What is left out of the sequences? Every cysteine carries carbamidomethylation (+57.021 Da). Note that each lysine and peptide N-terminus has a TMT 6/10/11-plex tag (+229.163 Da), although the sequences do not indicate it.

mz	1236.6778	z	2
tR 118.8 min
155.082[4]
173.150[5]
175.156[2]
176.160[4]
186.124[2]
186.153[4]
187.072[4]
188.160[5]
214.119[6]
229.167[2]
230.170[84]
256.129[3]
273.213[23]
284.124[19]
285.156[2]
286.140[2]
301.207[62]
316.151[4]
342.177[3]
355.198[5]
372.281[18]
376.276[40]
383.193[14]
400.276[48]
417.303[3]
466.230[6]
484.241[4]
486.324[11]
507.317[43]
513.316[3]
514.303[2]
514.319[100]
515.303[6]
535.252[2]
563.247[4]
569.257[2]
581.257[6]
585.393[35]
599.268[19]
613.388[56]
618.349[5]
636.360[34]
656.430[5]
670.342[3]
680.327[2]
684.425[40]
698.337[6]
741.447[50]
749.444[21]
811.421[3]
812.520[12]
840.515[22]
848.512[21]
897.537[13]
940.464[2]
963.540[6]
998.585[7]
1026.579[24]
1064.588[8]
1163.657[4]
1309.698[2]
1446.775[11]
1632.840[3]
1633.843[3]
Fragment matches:
376.276  y1
507.317  y2
636.360  y3
749.444  y4
848.512  y5
963.540  y6
1064.588  y7
1163.657  y8
1446.775  y11
1632.840  y13
301.207  b1
400.276  b2
514.319  b3
613.388  b4
684.425  b5
741.447  b6
840.515  b7
897.537  b8
1026.579  b9
1309.698  b12
618.349  y3-H2O
273.213  a1
372.281  a2
486.324  a3
585.393  a4
656.430  a5
812.520  a7
998.585  a9
155.082  internal PG
186.124  internal VN-CO
187.072  internal GE
214.119  internal VN
284.124  internal GEP
285.156  internal NVA
286.140  internal VGE
316.151  internal VTD
342.177  internal NVAG
383.193  internal VGEP
484.241  internal PGEVT
599.268  internal PGEVTD
230.170  whole tag
1633.843  y13 isotope
Matches:
1. AVNVAGVGEPGEVTDVIEMK - 99%
Mods: only the fixed ones
Calculated monoisotopic mass: 2471.3347 Da
Error: +2.6 ppm
Bond coverage: 17 of 19
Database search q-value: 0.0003
Source protein: Titin (Ttn, A2ASS6)
Location: 18286-18305
Organism: Mus musculus
Neutral mass: 2471.341 Da
Order not fixed by the main ion series: P10-E12

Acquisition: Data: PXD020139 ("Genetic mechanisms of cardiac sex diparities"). Source organism: Mus musculus. The sample: material: heart; mixed conditions: sexes and strains or genotypes in one TMT set; fraction: 3. Digestion enzyme: trypsin. Peptides were fragmented with HCD and the spectra were recorded on Q Exactive HF.